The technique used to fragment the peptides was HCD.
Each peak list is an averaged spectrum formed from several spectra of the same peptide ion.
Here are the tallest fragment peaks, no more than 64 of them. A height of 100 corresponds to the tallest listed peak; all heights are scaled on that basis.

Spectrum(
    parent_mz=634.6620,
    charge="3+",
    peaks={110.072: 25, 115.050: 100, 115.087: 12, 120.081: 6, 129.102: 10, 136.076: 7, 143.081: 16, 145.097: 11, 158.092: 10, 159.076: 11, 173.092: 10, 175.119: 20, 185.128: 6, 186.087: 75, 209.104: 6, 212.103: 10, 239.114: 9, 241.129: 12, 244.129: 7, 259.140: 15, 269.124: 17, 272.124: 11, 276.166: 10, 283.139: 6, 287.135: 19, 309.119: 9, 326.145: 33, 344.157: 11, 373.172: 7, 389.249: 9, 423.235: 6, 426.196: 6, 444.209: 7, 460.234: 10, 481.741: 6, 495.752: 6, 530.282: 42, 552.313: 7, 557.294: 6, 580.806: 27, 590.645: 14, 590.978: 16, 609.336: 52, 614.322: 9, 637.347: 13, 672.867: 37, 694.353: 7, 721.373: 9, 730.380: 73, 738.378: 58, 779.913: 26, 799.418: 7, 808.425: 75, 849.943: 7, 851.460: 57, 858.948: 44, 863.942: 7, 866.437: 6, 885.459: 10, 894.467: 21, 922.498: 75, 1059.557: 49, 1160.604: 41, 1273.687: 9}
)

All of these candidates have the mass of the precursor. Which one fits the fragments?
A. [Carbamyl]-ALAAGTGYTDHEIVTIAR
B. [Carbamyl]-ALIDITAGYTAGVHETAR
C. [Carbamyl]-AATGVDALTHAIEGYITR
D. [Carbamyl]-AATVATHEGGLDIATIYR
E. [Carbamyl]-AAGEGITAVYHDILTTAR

Chosen: C ([Carbamyl]-AATGVDALTHAIEGYITR).

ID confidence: secure
Assignments:
mz,ion
110.072,immonium H
115.050,b1
136.076,immonium Y
145.097,internal AT-28
158.092,a2
159.076,internal TG
173.092,internal AT
175.119,y1
185.128,internal AL
186.087,b2
209.104,internal HA
239.114,internal TH
259.140,a3
269.124,b3-18
272.124,internal GVD
276.166,y2
287.135,b3
326.145,b4-18
344.157,b4
373.172,internal TGVD
389.249,y3
423.235,internal ALTH
481.741,b10-18(2+)
530.282,y9(2+)
552.313,y4
580.806,y10(2+)
609.336,y5
637.347,y11(2+)
672.867,y12(2+)
730.380,y13(2+)
738.378,y6
779.913,y14(2+)
799.418,y15-18(2+)
808.425,y15(2+)
849.943,y16-18(2+)
851.460,y7
858.948,y16(2+)
885.459,y17-18(2+)
894.467,y17(2+)
922.498,y8
1059.557,y9
1160.604,y10
1273.687,y11